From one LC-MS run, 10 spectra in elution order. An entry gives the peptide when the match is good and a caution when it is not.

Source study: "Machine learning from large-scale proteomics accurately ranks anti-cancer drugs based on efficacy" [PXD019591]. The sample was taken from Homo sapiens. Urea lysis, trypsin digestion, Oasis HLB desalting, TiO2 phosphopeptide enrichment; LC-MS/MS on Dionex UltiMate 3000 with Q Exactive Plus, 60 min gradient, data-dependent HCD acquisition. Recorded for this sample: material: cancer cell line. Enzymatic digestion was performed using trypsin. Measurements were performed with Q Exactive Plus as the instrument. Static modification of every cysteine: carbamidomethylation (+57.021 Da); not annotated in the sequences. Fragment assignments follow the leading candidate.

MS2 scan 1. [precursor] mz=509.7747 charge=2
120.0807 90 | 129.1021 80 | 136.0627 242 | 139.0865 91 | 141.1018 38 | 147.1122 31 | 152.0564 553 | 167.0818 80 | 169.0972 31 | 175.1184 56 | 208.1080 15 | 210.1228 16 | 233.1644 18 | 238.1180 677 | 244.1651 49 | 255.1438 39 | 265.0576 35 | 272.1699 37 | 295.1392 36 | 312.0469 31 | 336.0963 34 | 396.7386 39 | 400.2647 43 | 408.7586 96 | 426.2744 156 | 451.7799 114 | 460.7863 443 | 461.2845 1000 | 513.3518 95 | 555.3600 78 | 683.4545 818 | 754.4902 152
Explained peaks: 147.1122 y1 +K, 244.1651 y2 +P, 400.2647 y3 +R, 513.3518 y4 +L, 683.4545 y6 +GL, 754.4902 y7 +A, 426.2744 y8++ +P, 265.0576 b2 +S(ph)P, 336.0963 b3 +A, 129.1021 y1-H2O, 167.0818 b2-H3PO4, 238.1180 b3-H3PO4, 295.1392 b4-H3PO4, 460.7863 precursor-H3PO4++, 141.1018 int(PA-CO), 169.0972 int(PA)
Top hit: S(ph)PAGLLRPK
Estimated confidence: 99%
Alternatives: none

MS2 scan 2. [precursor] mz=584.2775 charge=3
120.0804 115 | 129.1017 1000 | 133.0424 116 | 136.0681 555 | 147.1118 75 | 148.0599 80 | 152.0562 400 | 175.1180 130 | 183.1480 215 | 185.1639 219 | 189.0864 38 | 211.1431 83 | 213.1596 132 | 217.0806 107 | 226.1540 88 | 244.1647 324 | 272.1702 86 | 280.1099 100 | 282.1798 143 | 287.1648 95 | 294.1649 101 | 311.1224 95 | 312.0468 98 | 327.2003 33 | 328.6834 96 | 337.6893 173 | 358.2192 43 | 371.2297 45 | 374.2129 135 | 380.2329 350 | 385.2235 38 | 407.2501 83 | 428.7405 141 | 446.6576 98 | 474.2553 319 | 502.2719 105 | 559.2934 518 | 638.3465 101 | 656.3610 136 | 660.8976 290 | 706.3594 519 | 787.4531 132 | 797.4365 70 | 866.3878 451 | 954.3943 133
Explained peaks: 175.1180 y1 +R, 374.2129 y4 +GAA, 502.2719 y5 +Q, 559.2934 y6 +G, 706.3594 y7 +F, 866.3878 y8 +C, 294.1649 b2 +HR, 407.2501 b3 +I, 287.1648 b5-H3PO4++, 337.6893 b6-H3PO4++, 787.4531 b7-H3PO4, 120.0804 immonium F, 133.0424 immonium C(cam)
Top hit: HRIPS(ph)TICFGQGAAR
Estimated confidence: 90%
Alternatives: HRIPST(ph)ICFGQGAAR, 10%

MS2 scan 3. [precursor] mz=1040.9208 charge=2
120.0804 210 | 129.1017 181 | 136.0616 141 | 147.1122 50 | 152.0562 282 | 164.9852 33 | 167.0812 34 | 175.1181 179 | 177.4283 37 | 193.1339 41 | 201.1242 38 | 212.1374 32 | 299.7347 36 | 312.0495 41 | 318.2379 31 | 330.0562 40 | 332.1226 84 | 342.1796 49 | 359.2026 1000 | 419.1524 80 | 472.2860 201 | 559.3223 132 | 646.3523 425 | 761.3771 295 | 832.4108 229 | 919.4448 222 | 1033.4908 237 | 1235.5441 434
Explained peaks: 175.1181 y1 +R, 359.2026 y3 +PS, 472.2860 y4 +L, 559.3223 y5 +S, 646.3523 y6 +S, 761.3771 y7 +D, 832.4108 y8 +A, 919.4448 y9 +S, 1033.4908 y10 +N, 1235.5441 y12 +SD, 201.1242 b2 +LS, 342.1796 y3-NH3, 120.0804 immonium F
Top hit: LSFS(ph)DSESDNSADSSLPSR
Estimated confidence: 65%
Alternatives: LSFSDS(ph)ESDNSADSSLPSR, 25%; LS(ph)FSDSESDNSADSSLPSR, 5%

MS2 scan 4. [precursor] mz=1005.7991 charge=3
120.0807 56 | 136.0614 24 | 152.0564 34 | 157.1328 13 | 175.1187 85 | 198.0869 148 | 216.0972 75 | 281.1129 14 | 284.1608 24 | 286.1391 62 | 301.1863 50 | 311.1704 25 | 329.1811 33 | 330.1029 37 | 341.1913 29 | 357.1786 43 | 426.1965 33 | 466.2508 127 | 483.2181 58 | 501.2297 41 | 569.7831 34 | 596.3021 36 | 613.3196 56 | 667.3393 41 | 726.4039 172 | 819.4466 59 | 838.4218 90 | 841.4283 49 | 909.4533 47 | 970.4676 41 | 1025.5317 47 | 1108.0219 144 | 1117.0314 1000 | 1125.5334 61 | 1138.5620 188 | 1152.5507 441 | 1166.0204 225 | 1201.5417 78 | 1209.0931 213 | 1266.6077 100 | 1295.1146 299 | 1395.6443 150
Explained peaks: 175.1187 y1 +R, 466.2508 y4 +PGH, 613.3196 y5 +F, 726.4039 y6 +L, 841.4283 y7 +D, 970.4676 y8 +E, 1138.5620 y10 +PA, 569.7831 y10++, 1395.6443 y12 +PC, 1166.0204 y20++, 1201.5417 y21++ +A, 216.0972 b3 +GSA, 329.1811 b4 +L, 501.2297 b6 +GD, 1025.5317 b11, 1117.0314 y20-H3PO4++, 1152.5507 y21-H3PO4++, 1209.0931 y22-H3PO4++, 1266.6077 y23-H3PO4++, 1295.1146 y24-H3PO4++, 198.0869 b3-H2O, 311.1704 b4-H2O, 483.2181 b6-H2O, 596.3021 b7-H2O, 667.3393 b8-H2O, 301.1863 a4, 286.1391 int(LGD), 341.1913 int(PSR), 357.1786 int(ALGD), 120.0807 immonium F
Top hit: GSALGDLAPSRPPSFS(ph)PCPAEDLFPGHR
Estimated confidence: 80%
Alternatives: GSALGDLAPSRPPS(ph)FSPCPAEDLFPGHR, 15%

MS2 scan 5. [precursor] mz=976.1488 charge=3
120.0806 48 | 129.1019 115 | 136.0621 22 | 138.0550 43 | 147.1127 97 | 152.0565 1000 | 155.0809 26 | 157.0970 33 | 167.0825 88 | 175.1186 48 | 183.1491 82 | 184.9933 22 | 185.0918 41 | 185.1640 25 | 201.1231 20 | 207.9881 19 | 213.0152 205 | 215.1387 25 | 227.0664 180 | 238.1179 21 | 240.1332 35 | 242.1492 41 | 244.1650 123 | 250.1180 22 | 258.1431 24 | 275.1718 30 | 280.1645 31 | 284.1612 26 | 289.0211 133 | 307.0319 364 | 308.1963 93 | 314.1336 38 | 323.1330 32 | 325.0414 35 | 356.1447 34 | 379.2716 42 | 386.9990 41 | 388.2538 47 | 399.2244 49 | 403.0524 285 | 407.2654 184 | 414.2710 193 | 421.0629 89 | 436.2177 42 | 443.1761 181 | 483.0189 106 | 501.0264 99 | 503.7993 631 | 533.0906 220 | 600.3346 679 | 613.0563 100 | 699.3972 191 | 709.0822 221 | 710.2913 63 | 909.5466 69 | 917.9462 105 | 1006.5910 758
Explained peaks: 147.1127 y1 +K, 275.1718 y2 +Q, 388.2538 y3 +I, 600.3346 y5 +PD, 699.3972 y6 +V, 909.5466 y8 +PI, 1006.5910 y9 +P, 503.7993 y9++, 185.0918 b2 +SP, 314.1336 b3 +E, 443.1761 b4 +E, 129.1019 y1-H2O, 258.1431 y2-NH3, 167.0825 b2-H2O, 710.2913 b7-H2O, 157.0970 a2, 308.1963 int(PPI), 356.1447 int(PEE), 399.2244 int(ISTP), 407.2654 int(PPIV)
Top hit: SPEEPSTPGTVVSS(ph)PSISTPPIVPDIQK
Estimated confidence: 25%
Alternatives: SPEEPSTPGTVVSSPSIS(ph)TPPIVPDIQK, 20%; SPEEPSTPGTVVS(ph)SPSISTPPIVPDIQK, 10%; SPEEPST(ph)PGTVVSSPSISTPPIVPDIQK, 10%; something else, 35%

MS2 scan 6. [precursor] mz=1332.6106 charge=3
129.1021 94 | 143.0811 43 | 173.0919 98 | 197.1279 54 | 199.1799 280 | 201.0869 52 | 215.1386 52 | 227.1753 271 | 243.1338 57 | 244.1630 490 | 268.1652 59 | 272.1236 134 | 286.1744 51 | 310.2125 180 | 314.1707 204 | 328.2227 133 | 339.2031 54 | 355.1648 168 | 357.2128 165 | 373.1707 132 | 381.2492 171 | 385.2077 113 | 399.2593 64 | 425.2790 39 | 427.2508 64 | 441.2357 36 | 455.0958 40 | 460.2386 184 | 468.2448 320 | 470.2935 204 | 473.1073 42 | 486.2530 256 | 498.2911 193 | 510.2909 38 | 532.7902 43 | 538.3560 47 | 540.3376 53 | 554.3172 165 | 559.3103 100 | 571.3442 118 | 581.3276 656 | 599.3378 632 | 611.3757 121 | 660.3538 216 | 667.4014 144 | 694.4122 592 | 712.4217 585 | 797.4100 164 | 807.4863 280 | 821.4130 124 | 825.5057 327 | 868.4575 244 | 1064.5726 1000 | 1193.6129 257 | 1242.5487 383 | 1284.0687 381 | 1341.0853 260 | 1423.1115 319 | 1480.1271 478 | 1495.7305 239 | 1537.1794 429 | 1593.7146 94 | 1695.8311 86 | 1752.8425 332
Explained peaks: 244.1630 y2 +PK, 460.2386 y4 +SE, 559.3103 y5 +V, 660.3538 y6 +T, 797.4100 y7 +H, 868.4575 y8 +A, 1064.5726 y10 +PV, 532.7902 y10++, 1193.6129 y11 +E, 1495.7305 y14 +SSQ, 1695.8311 y16 +AE, 1752.8425 y17 +G, 1242.5487 y24++, 227.1753 b2 +LL, 328.2227 b3 +T, 399.2593 b4 +A, 470.2935 b5 +A, 599.3378 b6 +E, 712.4217 b7 +L, 825.5057 b8 +L, 129.1021 y1-H2O, 1284.0687 y25-H3PO4++, 1423.1115 y27-H3PO4++, 1537.1794 y29-H3PO4++, 1593.7146 y30-H3PO4++, 310.2125 b3-H2O, 381.2492 b4-H2O, 581.3276 b6-H2O, 694.4122 b7-H2O, 807.4863 b8-H2O, 199.1799 a2, 571.3442 a6, 143.0811 int(AA), 173.0919 int(TA), 197.1279 int(PV), 201.0869 int(AE), 215.1386 int(LT), 243.1338 int(EL), 268.1652 int(PVA), 272.1236 int(AAE), 286.1744 int(LTA), 314.1707 int(AEL), 357.2128 int(LTAA), 373.1707 int(TAAE), 385.2077 int(AAEL), 427.2508 int(AELL)
Top hit: LLTAAELLLDYDT(ph)GSEEAEEGAESSQEPVAHTVSEPK
Estimated confidence: 60%
Alternatives: LLTAAELLLDYDTGS(ph)EEAEEGAESSQEPVAHTVSEPK, 40%

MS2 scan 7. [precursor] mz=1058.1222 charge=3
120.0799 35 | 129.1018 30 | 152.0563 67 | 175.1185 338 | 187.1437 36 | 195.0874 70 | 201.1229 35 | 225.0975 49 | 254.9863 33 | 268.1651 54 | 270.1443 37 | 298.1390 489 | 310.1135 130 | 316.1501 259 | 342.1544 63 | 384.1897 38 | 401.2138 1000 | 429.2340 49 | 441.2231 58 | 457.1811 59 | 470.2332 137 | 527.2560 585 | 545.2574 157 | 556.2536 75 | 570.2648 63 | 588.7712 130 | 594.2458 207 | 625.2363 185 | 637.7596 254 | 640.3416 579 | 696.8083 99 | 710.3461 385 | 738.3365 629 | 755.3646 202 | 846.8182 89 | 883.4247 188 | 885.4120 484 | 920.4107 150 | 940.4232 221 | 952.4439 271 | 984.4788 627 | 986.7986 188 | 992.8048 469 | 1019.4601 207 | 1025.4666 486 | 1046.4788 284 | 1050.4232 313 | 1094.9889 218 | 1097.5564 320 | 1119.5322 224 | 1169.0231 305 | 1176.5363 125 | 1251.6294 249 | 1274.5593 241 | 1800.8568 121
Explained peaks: 175.1185 y1 +R, 401.2138 y3 +PE, 625.2363 y5 +GS(ph), 316.1501 b3 +DSL, 429.2340 b4 +L, 738.3365 b7 +DGH, 885.4120 b8 +F, 984.4788 b9 +V, 1097.5564 b10 +L, 1800.8568 b17, 1274.5593 b23++, 384.1897 y3-NH3, 470.2332 y4-H3PO4, 527.2560 y5-H3PO4, 640.3416 y6-H3PO4, 755.3646 y7-H3PO4, 883.4247 y8-H3PO4, 1050.4232 y9-H3PO4, 594.2458 y10-H3PO4++, 637.7596 y11-H3PO4++, 846.8182 y15-H3PO4++, 298.1390 b3-H2O, 1251.6294 b12-H2O, 1169.0231 b22-H3PO4++, 710.3461 a7, 1025.4666 precursor-H3PO4+++, 195.0874 int(GH), 201.1229 int(SL), 225.0975 int(SH), 310.1135 int(DGH), 342.1544 int(GHF), 441.2231 int(GHFV), 457.1811 int(DGHF), 120.0799 immonium F
Top hit: DSLLDGHFVLATLSDTDSHS(ph)QDLGS(ph)PER
Estimated confidence: 98%
Alternatives: none

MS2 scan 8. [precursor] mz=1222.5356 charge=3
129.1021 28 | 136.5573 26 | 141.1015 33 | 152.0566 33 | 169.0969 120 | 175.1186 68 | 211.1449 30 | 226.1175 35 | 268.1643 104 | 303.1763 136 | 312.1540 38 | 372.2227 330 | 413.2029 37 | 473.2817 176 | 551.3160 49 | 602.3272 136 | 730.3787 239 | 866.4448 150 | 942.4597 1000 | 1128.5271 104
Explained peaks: 175.1186 y1 +R, 303.1763 y2 +Q, 473.2817 y4 +AV, 602.3272 y5 +E, 730.3787 y6 +Q, 942.4597 y8 +PD, 1128.5271 y10 +GE, 551.3160 b6, 866.4448 b9-H3PO4, 141.1015 int(PA-CO), 169.0969 int(PA), 211.1449 int(PL), 268.1643 int(PAV), 312.1540 int(PVD)
Top hit: GPSPLVTMT(ph)PAVPAVT(ph)PVDEESSDGEPDQEAVQR
Estimated confidence: 20%
Alternatives: GPSPLVTMT(ph)PAVPAVTPVDEESS(ph)DGEPDQEAVQR, 15%; GPSPLVTMT(ph)PAVPAVTPVDEES(ph)SDGEPDQEAVQR, 15%; GPSPLVTMTPAVPAVT(ph)PVDEESS(ph)DGEPDQEAVQR, 5%; something else, 45%

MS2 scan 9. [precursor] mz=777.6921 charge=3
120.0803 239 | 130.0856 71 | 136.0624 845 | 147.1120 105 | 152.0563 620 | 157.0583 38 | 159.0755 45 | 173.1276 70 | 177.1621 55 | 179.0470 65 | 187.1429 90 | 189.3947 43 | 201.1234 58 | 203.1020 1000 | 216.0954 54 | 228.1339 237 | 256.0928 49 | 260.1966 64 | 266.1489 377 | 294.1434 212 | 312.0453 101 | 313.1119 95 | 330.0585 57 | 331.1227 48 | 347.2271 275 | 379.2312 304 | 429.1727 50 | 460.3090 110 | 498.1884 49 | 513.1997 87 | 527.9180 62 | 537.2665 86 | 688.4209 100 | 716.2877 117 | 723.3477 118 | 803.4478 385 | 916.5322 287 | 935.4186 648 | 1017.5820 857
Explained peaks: 147.1120 y1 +K, 260.1966 y2 +L, 347.2271 y3 +S, 460.3090 y4 +L, 688.4209 y6 +DI, 803.4478 y7 +D, 916.5322 y8 +L, 1017.5820 y9 +T, 159.0755 b2 +SA, 130.0856 y1-NH3, 429.1727 b5-H3PO4, 716.2877 b8-H3PO4, 331.1227 int(GGDT)
Top hit: SASS(ph)NSAEAGGDTVTLDDILSLK
Estimated confidence: 30%
Alternatives: SAS(ph)SNSAEAGGDTVTLDDILSLK, 30%; SASSNS(ph)AEAGGDTVTLDDILSLK, 20%; S(ph)ASSNSAEAGGDTVTLDDILSLK, 10%

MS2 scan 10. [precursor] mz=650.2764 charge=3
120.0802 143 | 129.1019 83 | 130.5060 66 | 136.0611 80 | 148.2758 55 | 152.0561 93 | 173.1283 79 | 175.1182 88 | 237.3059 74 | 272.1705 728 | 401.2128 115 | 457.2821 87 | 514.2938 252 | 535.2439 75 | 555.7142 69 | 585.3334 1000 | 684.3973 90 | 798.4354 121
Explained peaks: 175.1182 y1 +R, 272.1705 y2 +P, 401.2128 y3 +E, 514.2938 y4 +L, 585.3334 y5 +A, 684.3973 y6 +V, 798.4354 y8 +GG
Top hit: S(ph)LSCLS(ph)DLDGGVALEPR
Estimated confidence: 35%
Alternatives: S(ph)LS(ph)CLSDLDGGVALEPR, 30%; SLS(ph)CLS(ph)DLDGGVALEPR, 25%